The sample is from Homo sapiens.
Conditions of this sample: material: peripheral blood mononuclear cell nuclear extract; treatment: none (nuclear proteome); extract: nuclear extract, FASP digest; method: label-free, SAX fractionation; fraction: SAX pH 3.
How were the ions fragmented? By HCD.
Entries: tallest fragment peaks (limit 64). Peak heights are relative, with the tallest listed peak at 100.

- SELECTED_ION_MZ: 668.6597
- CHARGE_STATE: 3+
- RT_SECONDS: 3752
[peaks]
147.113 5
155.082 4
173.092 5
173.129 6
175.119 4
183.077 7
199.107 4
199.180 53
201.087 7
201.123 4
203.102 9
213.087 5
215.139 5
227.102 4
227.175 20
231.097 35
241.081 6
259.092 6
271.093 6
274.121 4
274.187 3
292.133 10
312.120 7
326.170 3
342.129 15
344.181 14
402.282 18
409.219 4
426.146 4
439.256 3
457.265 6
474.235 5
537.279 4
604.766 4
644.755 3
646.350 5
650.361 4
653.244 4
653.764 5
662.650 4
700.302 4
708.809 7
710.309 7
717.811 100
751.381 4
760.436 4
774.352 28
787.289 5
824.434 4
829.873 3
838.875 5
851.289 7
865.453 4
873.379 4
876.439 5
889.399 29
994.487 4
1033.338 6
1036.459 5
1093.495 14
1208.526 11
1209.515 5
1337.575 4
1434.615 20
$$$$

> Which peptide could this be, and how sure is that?
LITELPEDGC(+57.02)TEEDVRK
How sure: 99%
Could also be: none close

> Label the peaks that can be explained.
y12^2+ at 717.811; a2 at 199.180; int(TE) at 231.097; y15^2+ at 889.399; y13^2+ at 774.352; b2 at 227.175; y12 at 1434.615; y3 at 402.282; int(PED) at 342.129; y9 at 1093.495; int(ITE) at 344.181; y10 at 1208.526; int(TE-28) at 203.102; y12-18^2+ at 708.809; b4 at 457.265; int(EE-18) at 241.081; int(EE) at 259.092; int(IT) at 215.139; y5 at 646.350; y14^2+ at 838.875; int(TE-18) at 213.087; y7 at 876.439; y1 at 147.113; int(PE-28) at 199.107; y10^2+ at 604.766; int(PE) at 227.102; parent-18^3+ at 662.650; y14-18^2+ at 829.873; int(ITE-18) at 326.170; b4-18 at 439.256

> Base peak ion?
For m/z 717.811, the assignment is y12^2+: the last 12 residues (PEDGCTEEDVRK), charge 2+.

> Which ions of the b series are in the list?
b2 and b4.

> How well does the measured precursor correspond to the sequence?
The calculated m/z comes out at 668.6579, for an error of +2.8 ppm.

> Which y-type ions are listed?
y1, y3, y5, y7, y9, y10, y12, y13, y14 and y15.